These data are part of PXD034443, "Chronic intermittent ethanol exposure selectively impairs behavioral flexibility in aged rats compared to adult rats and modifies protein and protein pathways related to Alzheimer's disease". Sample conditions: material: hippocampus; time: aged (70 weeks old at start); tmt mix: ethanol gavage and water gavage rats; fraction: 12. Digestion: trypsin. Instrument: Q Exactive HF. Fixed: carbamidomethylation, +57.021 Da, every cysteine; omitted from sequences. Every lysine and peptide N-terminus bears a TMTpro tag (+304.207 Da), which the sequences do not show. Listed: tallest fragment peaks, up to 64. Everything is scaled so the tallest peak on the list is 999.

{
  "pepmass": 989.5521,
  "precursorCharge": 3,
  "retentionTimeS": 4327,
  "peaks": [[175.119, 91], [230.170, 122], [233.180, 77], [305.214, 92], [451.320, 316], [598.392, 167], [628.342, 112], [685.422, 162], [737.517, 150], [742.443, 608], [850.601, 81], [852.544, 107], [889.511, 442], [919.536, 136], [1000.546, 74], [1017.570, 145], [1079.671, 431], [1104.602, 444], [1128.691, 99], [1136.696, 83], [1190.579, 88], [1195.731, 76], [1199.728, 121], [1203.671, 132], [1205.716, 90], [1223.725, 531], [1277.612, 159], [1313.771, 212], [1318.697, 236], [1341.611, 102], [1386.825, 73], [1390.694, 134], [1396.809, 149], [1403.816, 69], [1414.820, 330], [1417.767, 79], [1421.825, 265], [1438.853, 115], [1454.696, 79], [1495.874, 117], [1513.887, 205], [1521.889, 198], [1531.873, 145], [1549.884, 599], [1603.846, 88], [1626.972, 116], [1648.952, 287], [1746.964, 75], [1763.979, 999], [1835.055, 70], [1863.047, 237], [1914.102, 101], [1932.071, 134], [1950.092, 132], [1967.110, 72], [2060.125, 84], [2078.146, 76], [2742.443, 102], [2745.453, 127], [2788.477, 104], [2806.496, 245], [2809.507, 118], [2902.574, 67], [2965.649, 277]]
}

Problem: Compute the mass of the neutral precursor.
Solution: Take the m/z, subtract 1.00728, multiply what remains by 3, and you get 2965.634 Da.

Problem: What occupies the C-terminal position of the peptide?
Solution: The residue is lysine (K).

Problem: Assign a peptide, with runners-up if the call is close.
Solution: KLGGDGSPTQVDVSQFGSFK
Est. probability: 0.99
Competing matches: n/a

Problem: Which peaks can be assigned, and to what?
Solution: 1763.979 (b12), 742.443 (y4), 1549.884 (b10), 1223.725 (b7), 1104.602 (y7), 889.511 (y5), 1079.671 (b5), 451.320 (y1), 1648.952 (b11), 1421.825 (b9), 1863.047 (b13), 1318.697 (y9), 1521.889 (a10), 598.392 (y2), 685.422 (y3), 737.517 (b1), 1017.570 (y6), 1531.873 (b10-H2O), 1932.071 (b14-H2O), 1950.092 (b14), 1203.671 (y8), 305.214 (whole tag), 1205.716 (b7-H2O), 2060.125 (b15-H2O), 1136.696 (b6), 850.601 (b2), 1417.767 (y10), 1195.731 (a7), 2078.146 (b15), 1746.964 (b12-NH3), 1000.546 (y6-NH3), 1835.055 (a13), 1403.816 (b9-H2O)

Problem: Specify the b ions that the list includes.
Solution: b1, b2, b5, b6, b7, b9, b10, b11, b12, b13, b14 and b15.

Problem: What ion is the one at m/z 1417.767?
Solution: The peak at m/z 1417.767 comes from y10, that is, the last 10 residues (VDVSQFGSFK), charge 1+.